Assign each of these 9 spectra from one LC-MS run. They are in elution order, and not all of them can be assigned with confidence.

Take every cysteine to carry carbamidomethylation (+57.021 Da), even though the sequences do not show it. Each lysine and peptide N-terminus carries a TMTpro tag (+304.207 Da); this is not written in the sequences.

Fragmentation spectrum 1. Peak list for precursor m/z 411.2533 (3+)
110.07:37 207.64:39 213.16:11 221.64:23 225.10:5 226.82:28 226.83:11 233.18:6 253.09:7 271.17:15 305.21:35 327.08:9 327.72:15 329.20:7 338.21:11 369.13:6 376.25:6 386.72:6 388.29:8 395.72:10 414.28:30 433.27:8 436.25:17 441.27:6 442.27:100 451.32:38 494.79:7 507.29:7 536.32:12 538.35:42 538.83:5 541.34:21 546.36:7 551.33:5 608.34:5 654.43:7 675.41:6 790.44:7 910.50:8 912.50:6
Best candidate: no reliable match

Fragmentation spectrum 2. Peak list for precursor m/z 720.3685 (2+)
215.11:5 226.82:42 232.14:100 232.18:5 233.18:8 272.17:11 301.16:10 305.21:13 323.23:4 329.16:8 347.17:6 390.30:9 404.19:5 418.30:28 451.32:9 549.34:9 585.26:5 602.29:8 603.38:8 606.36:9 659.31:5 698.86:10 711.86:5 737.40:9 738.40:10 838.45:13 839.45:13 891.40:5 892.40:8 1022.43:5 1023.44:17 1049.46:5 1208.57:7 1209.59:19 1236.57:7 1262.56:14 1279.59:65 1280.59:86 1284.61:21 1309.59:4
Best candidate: LMGMTPTGN(+0.98)GR
How sure: confident, 99%
Alternative assignments: none
Explained intensity: 40%
Matched peaks: 232.14 [y2] | 347.17 [y3] | 404.19 [y4] | 602.29 [y6] | 891.40 [y9] | 1022.43 [y10] | 418.30 [b1] | 549.34 [b2] | 606.36 [b3] | 737.40 [b4] | 838.45 [b5] | 215.11 [y2-NH3] | 329.16 [y3-H2O] | 585.26 [y6-NH3] | 390.30 [a1] | 711.86 [prec-NH3++] | 305.21 [whole tag] | 839.45 [b5 isotope]

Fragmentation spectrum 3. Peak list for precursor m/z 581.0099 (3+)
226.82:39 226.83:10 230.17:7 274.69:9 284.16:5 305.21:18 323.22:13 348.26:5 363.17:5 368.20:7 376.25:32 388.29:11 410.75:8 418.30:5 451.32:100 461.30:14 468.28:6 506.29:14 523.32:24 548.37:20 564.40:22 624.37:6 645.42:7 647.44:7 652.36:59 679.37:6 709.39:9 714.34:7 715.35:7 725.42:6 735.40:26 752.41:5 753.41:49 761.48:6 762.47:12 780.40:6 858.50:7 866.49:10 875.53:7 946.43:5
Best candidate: AFETLNNT(-18.01)IK
How sure: probable, 90%
Alternative assignments: none
Explained intensity: 61%
From protein: Protein translocase subunit SecA (secA, Q6MR29)
Residues: 791-800
Taxon: Bdellovibrio bacteriovorus
Matched peaks: 451.32 [y1] | 564.40 [y2] | 647.44 [y3] | 875.53 [y5] | 376.25 [b1] | 523.32 [b2] | 652.36 [b3] | 753.41 [b4] | 866.49 [b5] | 858.50 [y5-NH3] | 735.40 [b4-H2O] | 348.26 [a1] | 624.37 [a3] | 725.42 [a4] | 305.21 [whole tag]

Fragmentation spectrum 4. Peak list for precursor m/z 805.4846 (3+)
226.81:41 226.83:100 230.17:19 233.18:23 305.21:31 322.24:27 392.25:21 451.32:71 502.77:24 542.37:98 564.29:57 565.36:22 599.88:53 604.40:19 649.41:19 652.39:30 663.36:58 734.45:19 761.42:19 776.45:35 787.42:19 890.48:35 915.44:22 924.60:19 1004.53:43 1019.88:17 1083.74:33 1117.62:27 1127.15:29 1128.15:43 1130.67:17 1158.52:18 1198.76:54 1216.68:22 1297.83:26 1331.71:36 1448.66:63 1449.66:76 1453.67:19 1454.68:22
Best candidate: SGDVLNNIVN(+0.98)SIKK
How sure: confident, 99%
Alternative assignments: none
Explained intensity: 50%
From protein: Chemotaxis protein (Bd0663, Q6MQ24)
Residues: 399-412
Taxon: Bdellovibrio bacteriovorus
Matched peaks: 451.32 [y1] | 1083.74 [y4] | 542.37 [y4++] | 1198.76 [y5] | 599.88 [y5++] | 1297.83 [y6] | 649.41 [y6++] | 392.25 [b1] | 564.29 [b3] | 663.36 [b4] | 776.45 [b5] | 890.48 [b6] | 1004.53 [b7] | 1117.62 [b8] | 1216.68 [b9] | 1331.71 [b10] | 305.21 [whole tag]

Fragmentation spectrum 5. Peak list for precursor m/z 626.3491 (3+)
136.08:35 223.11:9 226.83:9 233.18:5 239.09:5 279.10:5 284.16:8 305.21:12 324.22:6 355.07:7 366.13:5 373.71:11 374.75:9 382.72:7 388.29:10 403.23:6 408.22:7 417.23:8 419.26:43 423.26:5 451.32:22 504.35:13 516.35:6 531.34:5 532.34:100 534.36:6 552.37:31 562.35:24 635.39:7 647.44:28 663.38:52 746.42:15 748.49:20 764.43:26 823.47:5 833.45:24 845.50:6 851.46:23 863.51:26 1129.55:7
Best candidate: NLMTSYDTLT(-18.01)K
How sure: likely, 75%
Alternative assignments: NLMTSYDT(-18.01)LTK [unlikely, 10%]
These differ only in where the modification sits.
Matched peaks, taking the likeliest candidate: 451.32 [y1] | 534.36 [y2] | 647.44 [y3] | 324.22 [y3++] | 748.49 [y4] | 374.75 [y4++] | 863.51 [y5] | 419.26 [b1] | 532.34 [b2] | 663.38 [b3] | 764.43 [b4] | 851.46 [b5] | 1129.55 [b7] | 516.35 [y2-H2O] | 845.50 [y5-H2O] | 423.26 [y5-H2O++] | 746.42 [b4-H2O] | 833.45 [b5-H2O] | 504.35 [a2] | 635.39 [a3] | 823.47 [a5] | 279.10 [YD internal] | 366.13 [SYD internal] | 136.08 [Y immonium] | 305.21 [whole tag]

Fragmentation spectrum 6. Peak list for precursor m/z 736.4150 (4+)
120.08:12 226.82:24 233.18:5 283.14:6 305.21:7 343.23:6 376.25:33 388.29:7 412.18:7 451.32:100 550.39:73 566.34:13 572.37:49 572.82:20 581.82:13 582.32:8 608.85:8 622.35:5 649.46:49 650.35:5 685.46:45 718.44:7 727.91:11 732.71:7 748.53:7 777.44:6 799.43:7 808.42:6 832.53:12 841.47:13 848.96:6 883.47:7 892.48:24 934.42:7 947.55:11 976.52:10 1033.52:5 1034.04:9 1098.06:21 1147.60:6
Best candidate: APVIFDNTVQVSVSPANEVVVK, carrying a sodium ion in place of a proton (+21.982 Da) at an undetermined site
How sure: probable, 90%
Alternative assignments: none
From protein: Large ribosomal subunit protein uL6 (rplF, Q6MJ27)
Residues: 7-28
Taxon: Bdellovibrio bacteriovorus
Matched peaks: 451.32 [y1] | 550.39 [y2] | 649.46 [y3] | 748.53 [y4] | 727.91 [y11++] | 777.44 [y12++] | 841.47 [y13++] | 376.25 [b1] | 572.37 [b3] | 685.46 [b4] | 832.53 [b5] | 947.55 [b6] | 283.14 [PAN internal] | 120.08 [F immonium] | 305.21 [whole tag]

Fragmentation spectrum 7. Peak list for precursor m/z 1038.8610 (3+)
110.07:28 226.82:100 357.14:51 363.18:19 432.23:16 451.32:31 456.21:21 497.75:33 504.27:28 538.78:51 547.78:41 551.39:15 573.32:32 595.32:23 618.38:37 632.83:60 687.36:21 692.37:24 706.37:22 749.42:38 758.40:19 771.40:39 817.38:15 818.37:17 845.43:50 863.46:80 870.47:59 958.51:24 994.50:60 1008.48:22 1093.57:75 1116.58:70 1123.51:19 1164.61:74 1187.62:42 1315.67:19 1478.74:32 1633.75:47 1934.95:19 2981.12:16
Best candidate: AELMNMVAP(+15.99)SGDVYQAGTLSANPIGMR at M+1
How sure: probable, 90%
Alternative assignments: none
Explained intensity: 46%
From protein: Glutamate-1-semialdehyde 2,1-aminomutase (hemL, Q6MHT9)
Residues: 282-308
Taxon: Bdellovibrio bacteriovorus
Matched peaks: 363.18 [y3] | 573.32 [y5] | 687.36 [y6] | 758.40 [y7] | 845.43 [y8] | 958.51 [y9] | 1116.58 [y11] | 1187.62 [y12] | 1315.67 [y13] | 1478.74 [y14] | 618.38 [b3] | 749.42 [b4] | 863.46 [b5] | 994.50 [b6] | 1093.57 [b7] | 1164.61 [b8]

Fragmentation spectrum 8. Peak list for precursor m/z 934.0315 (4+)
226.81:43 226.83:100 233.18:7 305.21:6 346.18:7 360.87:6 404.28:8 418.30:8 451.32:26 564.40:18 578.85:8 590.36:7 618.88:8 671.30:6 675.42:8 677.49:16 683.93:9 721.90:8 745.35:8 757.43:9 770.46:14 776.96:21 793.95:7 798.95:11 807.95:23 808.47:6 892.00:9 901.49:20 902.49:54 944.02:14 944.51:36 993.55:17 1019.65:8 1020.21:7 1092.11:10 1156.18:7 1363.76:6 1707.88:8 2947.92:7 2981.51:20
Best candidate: LKAEEGIWMTDVPVPELGHNDLLIK at M+3
How sure: probable, 90%
Alternative assignments: none
Explained intensity: 22%
Matched peaks: 451.32 [y1] | 564.40 [y2] | 677.49 [y3] | 1019.65 [y6] | 578.85 [y7++] | 776.96 [y11++] | 418.30 [b1] | 590.36 [b5++] | 618.88 [b6++] | 675.42 [b7++] | 305.21 [whole tag]

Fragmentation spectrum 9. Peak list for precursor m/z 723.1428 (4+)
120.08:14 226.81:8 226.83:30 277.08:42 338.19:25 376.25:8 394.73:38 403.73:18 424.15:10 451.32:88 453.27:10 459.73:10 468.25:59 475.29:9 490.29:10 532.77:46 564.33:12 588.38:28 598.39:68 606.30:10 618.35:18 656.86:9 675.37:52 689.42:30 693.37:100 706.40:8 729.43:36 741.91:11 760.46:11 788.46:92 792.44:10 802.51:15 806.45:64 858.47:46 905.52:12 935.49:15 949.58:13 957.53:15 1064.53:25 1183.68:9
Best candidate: SATQ(+0.98)LVDSAQTAVEYAFLTHK
How sure: confident, 99%
Alternative assignments: none
Explained intensity: 38%
From protein: Porin (Bd0459, Q6MQK7)
Residues: 75-95
Taxon: Bdellovibrio bacteriovorus
Matched peaks: 451.32 [y1] | 588.38 [y2] | 689.42 [y3] | 802.51 [y4] | 949.58 [y5] | 475.29 [y5++] | 1183.68 [y7] | 656.86 [y8++] | 706.40 [y9++] | 741.91 [y10++] | 792.44 [y11++] | 564.33 [b3] | 693.37 [b4] | 806.45 [b5] | 905.52 [b6] | 120.08 [F immonium]

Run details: The peptides result from digestion with trypsin. Mass spectrometer used: Orbitrap Fusion Lumos.